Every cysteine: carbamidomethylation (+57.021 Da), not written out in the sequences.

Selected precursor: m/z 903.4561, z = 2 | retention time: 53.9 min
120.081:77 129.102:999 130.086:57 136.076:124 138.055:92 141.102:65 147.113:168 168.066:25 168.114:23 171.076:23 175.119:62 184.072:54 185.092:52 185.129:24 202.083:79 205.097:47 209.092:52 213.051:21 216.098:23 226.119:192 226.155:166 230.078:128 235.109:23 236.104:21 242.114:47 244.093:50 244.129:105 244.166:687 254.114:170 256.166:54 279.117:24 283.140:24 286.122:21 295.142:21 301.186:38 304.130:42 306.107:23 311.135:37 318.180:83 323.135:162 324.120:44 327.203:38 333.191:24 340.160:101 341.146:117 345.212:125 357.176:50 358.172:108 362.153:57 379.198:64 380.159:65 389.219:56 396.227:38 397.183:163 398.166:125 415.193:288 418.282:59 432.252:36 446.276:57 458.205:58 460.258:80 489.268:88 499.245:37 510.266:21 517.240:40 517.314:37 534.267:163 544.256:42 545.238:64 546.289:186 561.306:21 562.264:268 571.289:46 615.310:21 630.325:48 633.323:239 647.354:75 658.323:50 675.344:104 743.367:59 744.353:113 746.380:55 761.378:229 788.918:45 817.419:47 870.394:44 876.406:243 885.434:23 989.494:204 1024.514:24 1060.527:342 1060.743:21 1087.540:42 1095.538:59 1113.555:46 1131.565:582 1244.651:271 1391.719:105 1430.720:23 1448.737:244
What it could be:
#1 NDKGFIAALDQSGGSTPK (0.99)
PTMs: none
Error: +1.2 ppm
Matched intensity: 77%
Organism: Treponema denticola
Measured neutral mass: 1804.898 Da
What each peak is:
| m/z | ion |
|---|---|
| 120.081 | F immonium |
| 129.102 | y1-H2O |
| 130.086 | y1-NH3 |
| 147.113 | y1 |
| 185.129 | int. IA |
| 202.083 | a2 |
| 205.097 | int. GF |
| 213.051 | b2-NH3 |
| 216.098 | int. QS |
| 226.155 | y2-H2O |
| 230.078 | b2 |
| 244.093 | int. DQ |
| 244.129 | int. DK |
| 244.166 | y2 |
| 256.166 | int. IAA |
| 318.180 | int. GFI |
| 327.203 | y3-H2O |
| 333.191 | int. KGF |
| 340.160 | b3-H2O |
| 341.146 | b3-NH3 |
| 345.212 | y3 |
| 357.176 | int. LDQ |
| 358.172 | b3 |
| 389.219 | int. GFIA |
| 397.183 | b4-H2O |
| 398.166 | b4-NH3 |
| 415.193 | b4 |
| 446.276 | int. KGFI |
| 489.268 | y5 |
| 534.267 | a5 |
| 544.256 | b5-H2O |
| 545.238 | b5-NH3 |
| 546.289 | y6 |
| 562.264 | b5 |
| 615.310 | y7-H2O |
| 633.323 | y7 |
| 647.354 | a6 |
| 658.323 | b6-NH3 |
| 675.344 | b6 |
| 743.367 | y8-H2O |
| 744.353 | y8-NH3 |
| 746.380 | b7 |
| 761.378 | y8 |
| 788.918 | y16^2 |
| 817.419 | b8 |
| 876.406 | y9 |
| 989.494 | y10 |
| 1060.527 | y11 |
| 1113.555 | y12-H2O |
| 1131.565 | y12 |
| 1244.651 | y13 |
| 1391.719 | y14 |
| 1430.720 | y15-H2O |
| 1448.737 | y15 |

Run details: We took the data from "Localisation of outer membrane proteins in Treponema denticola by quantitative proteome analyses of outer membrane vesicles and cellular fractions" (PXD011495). Organism: Treponema denticola ATCC 35405. Experimental condition: strain: ATCC 35405. enzyme=trypsin. Instrument | Q Exactive.